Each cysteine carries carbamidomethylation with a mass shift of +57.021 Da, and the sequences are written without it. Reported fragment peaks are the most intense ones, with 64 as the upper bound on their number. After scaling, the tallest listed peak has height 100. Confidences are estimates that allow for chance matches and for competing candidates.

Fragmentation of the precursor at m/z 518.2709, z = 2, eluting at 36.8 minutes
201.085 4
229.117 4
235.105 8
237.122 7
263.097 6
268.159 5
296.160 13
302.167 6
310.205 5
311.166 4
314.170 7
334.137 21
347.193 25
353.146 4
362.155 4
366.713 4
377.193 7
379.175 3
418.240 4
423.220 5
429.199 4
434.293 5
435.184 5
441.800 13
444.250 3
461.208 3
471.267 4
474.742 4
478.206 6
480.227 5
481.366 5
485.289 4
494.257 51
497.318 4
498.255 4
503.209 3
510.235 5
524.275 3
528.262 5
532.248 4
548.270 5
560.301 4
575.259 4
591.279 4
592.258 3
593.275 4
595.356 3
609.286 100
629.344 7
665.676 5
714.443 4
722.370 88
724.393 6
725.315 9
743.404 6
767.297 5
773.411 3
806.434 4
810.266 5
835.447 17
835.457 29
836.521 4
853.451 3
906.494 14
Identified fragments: y3 = 347.193, y4 = 494.257, y5 = 609.286, y6 = 722.370, y7 = 835.457, y8 = 906.494, b2 = 201.085, b3 = 314.170, y5-H2O = 591.279, y5-NH3 = 592.258, b3-H2O = 296.160, b5-H2O = 524.275, internal LD = 229.117, internal DFA = 334.137
Top candidate: EALLDFAEK (confident)
Bond coverage: 6 of 8 | Species: Caulobacter vibrioides | Measured neutral mass: 1034.527 Da

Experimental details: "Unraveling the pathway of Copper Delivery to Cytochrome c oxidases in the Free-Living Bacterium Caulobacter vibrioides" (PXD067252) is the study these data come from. The sample comes from Caulobacter vibrioides NA1000. Recorded for this sample: strain: NA1000; material: whole cells. For digestion, trypsin was used. These spectra were measured on timsTOF Pro.